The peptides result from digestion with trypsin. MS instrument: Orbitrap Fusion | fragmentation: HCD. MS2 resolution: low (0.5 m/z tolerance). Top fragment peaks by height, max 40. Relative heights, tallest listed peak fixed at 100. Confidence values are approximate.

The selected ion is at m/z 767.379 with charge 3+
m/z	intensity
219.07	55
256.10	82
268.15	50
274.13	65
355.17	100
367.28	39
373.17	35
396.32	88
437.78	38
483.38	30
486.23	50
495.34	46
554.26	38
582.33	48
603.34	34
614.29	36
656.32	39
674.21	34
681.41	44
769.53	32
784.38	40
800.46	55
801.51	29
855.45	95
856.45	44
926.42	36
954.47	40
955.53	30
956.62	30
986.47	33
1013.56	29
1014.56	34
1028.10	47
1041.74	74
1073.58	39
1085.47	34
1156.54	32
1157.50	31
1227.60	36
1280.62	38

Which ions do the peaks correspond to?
[(355.17, "b4-H2O"), (256.10, "b3-H2O"), (1041.74, "b22++"), (274.13, "b3"), (219.07, "y2"), (800.46, "y8"), (486.23, "y5"), (784.38, "b8-H2O"), (1073.58, "y11"), (614.29, "y6 or b13++"), (1227.60, "b13"), (373.17, "b4"), (674.21, "b7"), (603.34, "b6"), (1085.47, "b11"), (986.47, "y10"), (1156.54, "b12"), (801.51, "y8 isotope"), (1013.56, "y21++")]

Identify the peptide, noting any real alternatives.
DASVETAKPDAAASGEGEKPVAVT
Confidence: 0.99
Could also be: none in contention

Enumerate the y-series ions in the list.
y2, y5, y8, y10, y11 and y21.

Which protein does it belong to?
Clathrin light chain 1 (At2g20760, Q9SKU1), residues 307 to 330; the same sequence is also encoded elsewhere (other genes: 1).